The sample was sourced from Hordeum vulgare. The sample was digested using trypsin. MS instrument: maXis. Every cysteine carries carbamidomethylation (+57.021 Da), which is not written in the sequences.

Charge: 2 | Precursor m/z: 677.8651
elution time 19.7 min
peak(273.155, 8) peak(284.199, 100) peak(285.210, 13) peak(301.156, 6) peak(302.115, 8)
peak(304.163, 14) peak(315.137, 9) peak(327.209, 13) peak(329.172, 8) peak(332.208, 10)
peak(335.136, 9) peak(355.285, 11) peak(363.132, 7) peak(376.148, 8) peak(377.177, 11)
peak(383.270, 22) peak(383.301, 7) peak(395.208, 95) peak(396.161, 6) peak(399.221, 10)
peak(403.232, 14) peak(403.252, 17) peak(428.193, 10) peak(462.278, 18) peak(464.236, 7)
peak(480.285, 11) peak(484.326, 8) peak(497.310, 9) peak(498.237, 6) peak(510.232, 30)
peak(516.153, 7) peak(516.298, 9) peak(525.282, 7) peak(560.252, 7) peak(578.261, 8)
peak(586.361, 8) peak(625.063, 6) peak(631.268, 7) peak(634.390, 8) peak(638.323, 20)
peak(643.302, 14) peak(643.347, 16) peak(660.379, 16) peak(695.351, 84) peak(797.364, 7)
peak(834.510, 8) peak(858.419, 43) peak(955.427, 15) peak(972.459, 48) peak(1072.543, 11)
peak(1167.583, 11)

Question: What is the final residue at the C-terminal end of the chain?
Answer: R, that is, arginine.

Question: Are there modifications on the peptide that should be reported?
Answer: No, there is none to report.

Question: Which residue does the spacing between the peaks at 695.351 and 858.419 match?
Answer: The interval measures 163.068 and matches tyrosine (Y), residue mass 163.063.

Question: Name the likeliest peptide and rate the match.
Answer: VALVNYGKDYGR, confident, 99%

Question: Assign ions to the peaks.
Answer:
* 284.199 = b3
* 335.136 = NYG internal
* 383.270 = b4
* 395.208 = y3
* 480.285 = b5-NH3
* 497.310 = b5
* 510.232 = y4
* 638.323 = y5
* 643.347 = b6-NH3
* 660.379 = b6
* 695.351 = y6
* 858.419 = y7
* 955.427 = y8-NH3
* 972.459 = y8
* 1167.583 = y10-NH3

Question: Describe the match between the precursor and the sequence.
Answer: Using the theoretical m/z of 677.8593, one obtains an error of +8.5 ppm.

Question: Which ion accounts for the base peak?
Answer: The ion observed at m/z 284.199 is b3. It represents the first 3 residues (VAL), charge 1+.

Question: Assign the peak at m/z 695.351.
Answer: At m/z 695.351: y6, corresponding to the last 6 residues (GKDYGR), charge 1+.